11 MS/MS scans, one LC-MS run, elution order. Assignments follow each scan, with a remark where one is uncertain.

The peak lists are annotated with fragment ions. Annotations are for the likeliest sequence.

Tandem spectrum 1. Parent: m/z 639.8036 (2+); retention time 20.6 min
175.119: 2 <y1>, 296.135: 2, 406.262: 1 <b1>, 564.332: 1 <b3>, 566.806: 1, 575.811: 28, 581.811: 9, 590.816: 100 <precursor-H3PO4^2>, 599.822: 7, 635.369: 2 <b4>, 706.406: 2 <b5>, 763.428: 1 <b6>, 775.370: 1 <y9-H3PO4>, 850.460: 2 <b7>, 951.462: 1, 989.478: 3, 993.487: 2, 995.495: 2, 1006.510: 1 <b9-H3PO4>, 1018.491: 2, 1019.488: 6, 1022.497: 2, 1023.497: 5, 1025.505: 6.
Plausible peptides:
- [TMTpro]-TSAAAGSSS[Phospho]R | 55%
- [TMTpro]-TSAAAGSS[Phospho]SR | 40%
Too few site-determining ions to place the modification firmly.
Neutral mass: 1277.593 Da

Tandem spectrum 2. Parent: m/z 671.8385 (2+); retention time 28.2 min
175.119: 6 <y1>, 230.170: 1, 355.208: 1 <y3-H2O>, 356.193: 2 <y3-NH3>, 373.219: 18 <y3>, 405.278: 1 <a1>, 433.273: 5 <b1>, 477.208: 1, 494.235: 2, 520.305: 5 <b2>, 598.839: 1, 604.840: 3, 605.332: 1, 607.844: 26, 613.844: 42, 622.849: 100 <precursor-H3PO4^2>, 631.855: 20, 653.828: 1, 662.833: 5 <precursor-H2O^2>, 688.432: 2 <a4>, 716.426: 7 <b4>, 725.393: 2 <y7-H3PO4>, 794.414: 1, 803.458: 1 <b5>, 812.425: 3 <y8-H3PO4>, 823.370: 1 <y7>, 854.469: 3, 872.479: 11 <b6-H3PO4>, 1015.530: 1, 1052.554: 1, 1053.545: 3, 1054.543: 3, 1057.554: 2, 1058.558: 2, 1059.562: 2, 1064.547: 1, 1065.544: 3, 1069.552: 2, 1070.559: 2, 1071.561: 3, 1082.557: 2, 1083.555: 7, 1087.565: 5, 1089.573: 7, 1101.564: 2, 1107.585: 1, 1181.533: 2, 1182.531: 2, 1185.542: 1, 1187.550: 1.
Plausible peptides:
- [TMTpro]-QSPVSS[Phospho]PTR | 99%
Mods: a TMTpro tag on the N-terminus and phosphorylation on S6; Explained intensity: 52%; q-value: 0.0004; Neutral mass: 1341.662 Da; Order taken from the database: P3-V4, P7-T8

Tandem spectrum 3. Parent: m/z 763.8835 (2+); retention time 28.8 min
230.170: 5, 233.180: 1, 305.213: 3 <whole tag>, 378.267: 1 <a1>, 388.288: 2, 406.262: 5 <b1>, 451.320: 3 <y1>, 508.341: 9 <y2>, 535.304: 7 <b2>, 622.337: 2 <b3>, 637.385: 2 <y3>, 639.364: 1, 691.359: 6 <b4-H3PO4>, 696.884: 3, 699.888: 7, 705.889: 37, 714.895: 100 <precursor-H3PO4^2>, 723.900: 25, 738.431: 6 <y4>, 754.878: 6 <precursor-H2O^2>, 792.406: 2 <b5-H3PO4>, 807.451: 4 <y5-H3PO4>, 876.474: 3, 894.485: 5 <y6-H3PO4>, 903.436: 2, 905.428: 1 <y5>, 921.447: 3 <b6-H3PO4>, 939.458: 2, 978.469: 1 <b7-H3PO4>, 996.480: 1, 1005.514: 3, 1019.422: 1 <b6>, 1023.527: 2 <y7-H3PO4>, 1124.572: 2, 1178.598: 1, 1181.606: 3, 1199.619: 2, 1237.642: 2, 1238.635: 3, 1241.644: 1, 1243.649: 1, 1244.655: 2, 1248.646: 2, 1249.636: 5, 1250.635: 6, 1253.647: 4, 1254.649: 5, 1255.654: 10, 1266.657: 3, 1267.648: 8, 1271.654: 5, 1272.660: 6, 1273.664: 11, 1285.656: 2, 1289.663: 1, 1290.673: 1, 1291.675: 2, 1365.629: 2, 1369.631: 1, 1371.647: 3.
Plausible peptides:
- [TMTpro]-TESS[Phospho]TEGK[TMTpro] | 98%
Mods: a TMTpro tag on the N-terminus, phosphorylation on S4 and a TMTpro tag on K8; Explained intensity: 48%; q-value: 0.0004; Neutral mass: 1525.752 Da; Order taken from the database: none

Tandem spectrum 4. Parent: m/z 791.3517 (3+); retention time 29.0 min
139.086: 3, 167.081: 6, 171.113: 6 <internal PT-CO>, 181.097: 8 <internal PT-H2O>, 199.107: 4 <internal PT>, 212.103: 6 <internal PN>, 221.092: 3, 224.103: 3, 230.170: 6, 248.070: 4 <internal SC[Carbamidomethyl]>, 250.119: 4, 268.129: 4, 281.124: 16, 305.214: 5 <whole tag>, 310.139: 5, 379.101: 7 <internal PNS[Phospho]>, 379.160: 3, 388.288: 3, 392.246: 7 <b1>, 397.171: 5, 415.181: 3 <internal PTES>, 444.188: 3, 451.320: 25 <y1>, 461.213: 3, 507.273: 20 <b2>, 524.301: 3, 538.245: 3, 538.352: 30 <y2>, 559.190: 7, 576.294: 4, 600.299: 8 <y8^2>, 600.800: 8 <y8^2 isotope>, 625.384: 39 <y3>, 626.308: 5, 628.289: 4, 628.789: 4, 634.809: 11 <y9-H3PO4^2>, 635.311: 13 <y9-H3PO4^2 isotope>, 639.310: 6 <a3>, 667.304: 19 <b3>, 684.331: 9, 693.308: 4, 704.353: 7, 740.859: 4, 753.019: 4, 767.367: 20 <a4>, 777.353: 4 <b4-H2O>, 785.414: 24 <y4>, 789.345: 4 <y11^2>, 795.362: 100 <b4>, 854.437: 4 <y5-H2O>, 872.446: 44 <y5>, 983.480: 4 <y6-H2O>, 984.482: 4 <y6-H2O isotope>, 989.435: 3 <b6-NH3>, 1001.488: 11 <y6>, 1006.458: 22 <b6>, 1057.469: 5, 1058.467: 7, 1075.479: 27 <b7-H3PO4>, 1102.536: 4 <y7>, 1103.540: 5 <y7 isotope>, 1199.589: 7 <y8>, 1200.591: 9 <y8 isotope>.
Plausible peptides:
- [TMTpro]-SDC[Carbamidomethyl]QPNS[Phospho]PTESC[Carbamidomethyl]SSK[TMTpro] | 99%
Mods: a TMTpro tag on the N-terminus, carbamidomethylation on C3, phosphorylation on S7, carbamidomethylation on C12 and a TMTpro tag on K15; Explained intensity: 80%; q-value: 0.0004; Neutral mass: 2371.033 Da; Order taken from the database: P5-N6

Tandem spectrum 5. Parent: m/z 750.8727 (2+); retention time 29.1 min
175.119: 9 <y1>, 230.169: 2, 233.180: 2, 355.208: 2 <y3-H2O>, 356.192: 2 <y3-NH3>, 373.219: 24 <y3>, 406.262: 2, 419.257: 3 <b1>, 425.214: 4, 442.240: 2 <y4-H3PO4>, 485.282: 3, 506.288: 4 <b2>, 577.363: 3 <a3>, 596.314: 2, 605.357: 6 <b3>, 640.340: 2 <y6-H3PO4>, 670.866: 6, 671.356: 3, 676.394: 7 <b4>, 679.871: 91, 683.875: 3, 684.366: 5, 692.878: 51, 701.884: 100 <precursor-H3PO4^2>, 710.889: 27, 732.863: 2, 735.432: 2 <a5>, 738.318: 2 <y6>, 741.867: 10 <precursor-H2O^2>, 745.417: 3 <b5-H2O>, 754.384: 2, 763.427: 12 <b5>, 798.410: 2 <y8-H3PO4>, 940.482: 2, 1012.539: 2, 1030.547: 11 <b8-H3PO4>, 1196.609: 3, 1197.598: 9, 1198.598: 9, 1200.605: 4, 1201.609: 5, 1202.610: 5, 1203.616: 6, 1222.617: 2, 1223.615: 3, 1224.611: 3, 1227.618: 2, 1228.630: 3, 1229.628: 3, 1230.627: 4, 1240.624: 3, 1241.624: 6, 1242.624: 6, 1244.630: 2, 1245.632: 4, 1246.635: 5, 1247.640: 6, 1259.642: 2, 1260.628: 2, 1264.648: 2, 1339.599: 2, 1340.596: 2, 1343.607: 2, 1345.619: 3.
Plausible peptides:
- [TMTpro]-NSVASPTS[Phospho]PTR | 98%
Mods: a TMTpro tag on the N-terminus and phosphorylation on S8; Explained intensity: 39%; Neutral mass: 1499.731 Da; Order taken from the database: P6-S8, P9-T10

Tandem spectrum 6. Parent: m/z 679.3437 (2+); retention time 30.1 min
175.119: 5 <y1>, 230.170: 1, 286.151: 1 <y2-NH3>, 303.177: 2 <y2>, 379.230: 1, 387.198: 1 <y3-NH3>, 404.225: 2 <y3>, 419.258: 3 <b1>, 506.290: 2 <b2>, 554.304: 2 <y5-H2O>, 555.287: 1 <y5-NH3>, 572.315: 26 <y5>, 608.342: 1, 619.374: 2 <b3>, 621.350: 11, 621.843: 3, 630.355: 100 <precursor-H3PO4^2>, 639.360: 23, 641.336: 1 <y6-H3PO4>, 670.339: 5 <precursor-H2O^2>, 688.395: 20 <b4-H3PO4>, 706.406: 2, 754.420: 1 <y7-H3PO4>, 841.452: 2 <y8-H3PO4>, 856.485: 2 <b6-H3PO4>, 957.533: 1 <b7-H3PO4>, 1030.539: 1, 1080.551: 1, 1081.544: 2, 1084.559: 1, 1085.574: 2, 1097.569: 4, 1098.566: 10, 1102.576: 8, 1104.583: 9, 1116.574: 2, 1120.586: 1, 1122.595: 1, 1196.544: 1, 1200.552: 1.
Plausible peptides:
- [TMTpro]-NSLS[Phospho]PATQR | 99%
Mods: a TMTpro tag on the N-terminus and phosphorylation on S4; Explained intensity: 67%; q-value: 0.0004; Neutral mass: 1356.673 Da; Order taken from the database: P5-A6

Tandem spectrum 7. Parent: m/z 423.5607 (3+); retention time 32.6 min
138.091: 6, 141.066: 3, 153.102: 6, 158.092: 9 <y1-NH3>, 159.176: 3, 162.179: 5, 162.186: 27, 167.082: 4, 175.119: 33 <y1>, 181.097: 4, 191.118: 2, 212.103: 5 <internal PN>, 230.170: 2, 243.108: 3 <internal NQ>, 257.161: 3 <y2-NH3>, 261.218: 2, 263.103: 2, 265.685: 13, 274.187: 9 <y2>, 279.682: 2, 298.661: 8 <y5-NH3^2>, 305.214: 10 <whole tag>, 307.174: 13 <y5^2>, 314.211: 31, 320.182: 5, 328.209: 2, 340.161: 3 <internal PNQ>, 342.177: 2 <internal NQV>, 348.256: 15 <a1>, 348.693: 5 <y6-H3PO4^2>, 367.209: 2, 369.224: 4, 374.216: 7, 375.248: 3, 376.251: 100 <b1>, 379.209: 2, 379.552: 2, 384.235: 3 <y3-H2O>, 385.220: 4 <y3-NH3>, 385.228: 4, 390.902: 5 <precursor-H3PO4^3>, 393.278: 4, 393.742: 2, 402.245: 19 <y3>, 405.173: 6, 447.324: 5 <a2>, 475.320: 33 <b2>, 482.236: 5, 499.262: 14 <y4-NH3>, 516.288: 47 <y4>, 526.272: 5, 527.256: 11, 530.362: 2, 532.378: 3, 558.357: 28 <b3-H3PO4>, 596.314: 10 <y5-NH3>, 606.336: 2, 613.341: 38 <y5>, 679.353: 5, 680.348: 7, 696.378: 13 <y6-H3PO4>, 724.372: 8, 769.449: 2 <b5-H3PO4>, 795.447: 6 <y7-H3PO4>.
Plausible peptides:
- [TMTpro]-AVT[Phospho]PNQVR | 99%
Mods: a TMTpro tag on the N-terminus and phosphorylation on T3; Explained intensity: 68%; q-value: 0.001; Neutral mass: 1267.660 Da; Order taken from the database: none

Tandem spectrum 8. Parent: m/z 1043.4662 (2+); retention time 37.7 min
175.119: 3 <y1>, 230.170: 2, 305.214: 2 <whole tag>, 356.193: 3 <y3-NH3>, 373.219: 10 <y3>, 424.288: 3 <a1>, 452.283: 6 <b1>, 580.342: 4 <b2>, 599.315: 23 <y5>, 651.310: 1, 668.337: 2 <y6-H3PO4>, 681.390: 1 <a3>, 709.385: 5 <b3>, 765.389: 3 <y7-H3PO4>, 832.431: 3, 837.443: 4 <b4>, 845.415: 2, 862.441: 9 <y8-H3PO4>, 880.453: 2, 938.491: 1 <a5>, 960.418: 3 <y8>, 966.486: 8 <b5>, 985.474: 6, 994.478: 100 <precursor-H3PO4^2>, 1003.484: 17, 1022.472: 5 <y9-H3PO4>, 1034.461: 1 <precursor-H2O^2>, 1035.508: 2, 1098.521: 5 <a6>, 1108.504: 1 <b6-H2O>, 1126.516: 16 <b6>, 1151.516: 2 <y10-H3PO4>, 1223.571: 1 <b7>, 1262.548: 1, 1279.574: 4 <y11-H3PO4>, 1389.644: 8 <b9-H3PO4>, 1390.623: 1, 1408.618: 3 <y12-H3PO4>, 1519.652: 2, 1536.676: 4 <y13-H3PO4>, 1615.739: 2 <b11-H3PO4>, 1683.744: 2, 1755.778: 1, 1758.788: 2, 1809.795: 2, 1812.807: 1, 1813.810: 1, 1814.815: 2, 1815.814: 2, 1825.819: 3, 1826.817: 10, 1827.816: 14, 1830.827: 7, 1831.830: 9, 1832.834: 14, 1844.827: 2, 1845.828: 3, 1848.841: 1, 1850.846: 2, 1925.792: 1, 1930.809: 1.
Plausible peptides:
- [TMTpro]-FQEQEC[Carbamidomethyl]PPS[Phospho]PEPTR | 99%
Mods: a TMTpro tag on the N-terminus, carbamidomethylation on C6 and phosphorylation on S9; Explained intensity: 67%; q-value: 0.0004; Neutral mass: 2084.918 Da; Order taken from the database: P8-S9, P10-E11, P12-T13

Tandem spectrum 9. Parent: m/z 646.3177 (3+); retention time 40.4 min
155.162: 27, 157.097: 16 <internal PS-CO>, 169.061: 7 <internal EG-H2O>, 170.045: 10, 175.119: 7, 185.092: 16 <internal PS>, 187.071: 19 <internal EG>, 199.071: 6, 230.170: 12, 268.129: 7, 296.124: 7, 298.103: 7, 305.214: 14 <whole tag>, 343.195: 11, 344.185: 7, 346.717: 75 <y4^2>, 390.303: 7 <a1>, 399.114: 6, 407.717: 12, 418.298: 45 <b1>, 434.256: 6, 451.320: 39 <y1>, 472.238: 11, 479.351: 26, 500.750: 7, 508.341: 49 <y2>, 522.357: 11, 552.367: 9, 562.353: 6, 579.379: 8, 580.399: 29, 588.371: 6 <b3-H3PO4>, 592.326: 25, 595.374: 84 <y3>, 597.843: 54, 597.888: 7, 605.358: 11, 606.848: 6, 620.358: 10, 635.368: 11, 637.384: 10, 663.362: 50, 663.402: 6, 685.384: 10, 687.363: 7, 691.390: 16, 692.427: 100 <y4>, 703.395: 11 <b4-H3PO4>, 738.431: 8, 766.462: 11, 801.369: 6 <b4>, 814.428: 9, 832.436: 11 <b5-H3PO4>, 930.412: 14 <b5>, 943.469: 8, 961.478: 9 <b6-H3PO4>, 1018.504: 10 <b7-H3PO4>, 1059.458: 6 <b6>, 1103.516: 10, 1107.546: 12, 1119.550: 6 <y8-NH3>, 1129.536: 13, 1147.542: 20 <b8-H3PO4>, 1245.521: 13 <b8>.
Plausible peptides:
- [TMTpro]-LTS[Phospho]DEEGEPSGK[TMTpro] | 70%
- [TMTpro]-LT[Phospho]SDEEGEPSGK[TMTpro] | 25%
Too few site-determining ions to place the modification firmly.
Neutral mass: 1935.931 Da

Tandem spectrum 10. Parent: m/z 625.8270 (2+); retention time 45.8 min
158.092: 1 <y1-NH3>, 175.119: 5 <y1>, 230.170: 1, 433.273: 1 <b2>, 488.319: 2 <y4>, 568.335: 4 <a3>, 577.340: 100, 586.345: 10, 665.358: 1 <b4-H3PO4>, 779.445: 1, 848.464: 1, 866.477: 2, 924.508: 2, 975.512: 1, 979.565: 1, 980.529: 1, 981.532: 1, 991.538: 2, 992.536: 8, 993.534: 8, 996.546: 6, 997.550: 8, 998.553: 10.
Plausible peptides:
- [TMTpro]-GAYS[Phospho]LSIR | 85%
Mods: a TMTpro tag on the N-terminus and phosphorylation on S4; Explained intensity: 8%; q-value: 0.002; Neutral mass: 1249.639 Da; Order taken from the database: G1-A2, Y3-S4, L5-I7

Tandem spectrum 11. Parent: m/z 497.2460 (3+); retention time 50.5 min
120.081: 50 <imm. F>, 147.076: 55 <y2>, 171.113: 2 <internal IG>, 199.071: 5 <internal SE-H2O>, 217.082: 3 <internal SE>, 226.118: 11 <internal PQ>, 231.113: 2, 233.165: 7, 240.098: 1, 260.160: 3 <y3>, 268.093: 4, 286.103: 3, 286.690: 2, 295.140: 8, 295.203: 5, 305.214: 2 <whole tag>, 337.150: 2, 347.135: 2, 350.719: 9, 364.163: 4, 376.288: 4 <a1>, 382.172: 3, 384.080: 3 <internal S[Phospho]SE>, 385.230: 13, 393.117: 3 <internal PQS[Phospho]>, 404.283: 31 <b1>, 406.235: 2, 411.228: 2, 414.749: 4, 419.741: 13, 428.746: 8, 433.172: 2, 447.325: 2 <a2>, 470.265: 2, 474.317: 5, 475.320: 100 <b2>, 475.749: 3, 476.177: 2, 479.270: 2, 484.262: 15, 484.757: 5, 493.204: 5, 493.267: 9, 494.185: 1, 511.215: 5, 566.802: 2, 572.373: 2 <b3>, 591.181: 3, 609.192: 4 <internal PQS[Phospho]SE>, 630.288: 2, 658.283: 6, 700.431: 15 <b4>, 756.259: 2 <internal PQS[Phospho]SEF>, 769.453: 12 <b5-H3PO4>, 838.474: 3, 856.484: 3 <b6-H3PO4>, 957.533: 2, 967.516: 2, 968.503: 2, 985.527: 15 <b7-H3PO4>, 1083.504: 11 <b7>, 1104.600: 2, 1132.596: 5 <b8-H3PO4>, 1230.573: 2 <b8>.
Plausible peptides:
- [TMTpro]-VAPQS[Phospho]SEFIGA | 90%
- [TMTpro]-VAPQSS[Phospho]EFIGA | 5%
Too few site-determining ions to place the modification firmly.
Mods: a TMTpro tag on the N-terminus and phosphorylation on S5; Explained intensity: 67%; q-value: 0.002; Neutral mass: 1488.716 Da; Order taken from the database: S5-E7, G10-A11

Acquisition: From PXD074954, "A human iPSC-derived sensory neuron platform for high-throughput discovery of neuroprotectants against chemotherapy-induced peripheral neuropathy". The sample was sourced from Homo sapiens. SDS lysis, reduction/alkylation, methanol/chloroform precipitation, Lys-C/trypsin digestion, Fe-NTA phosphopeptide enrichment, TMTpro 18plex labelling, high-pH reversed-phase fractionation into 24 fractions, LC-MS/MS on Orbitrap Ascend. Conditions of this sample: run type: fraction series; extract: Fe-NTA phosphopeptide enrichment; fraction: 21. Digestion: trypsin. The spectra come from Orbitrap Ascend, and fragmentation was by HCD.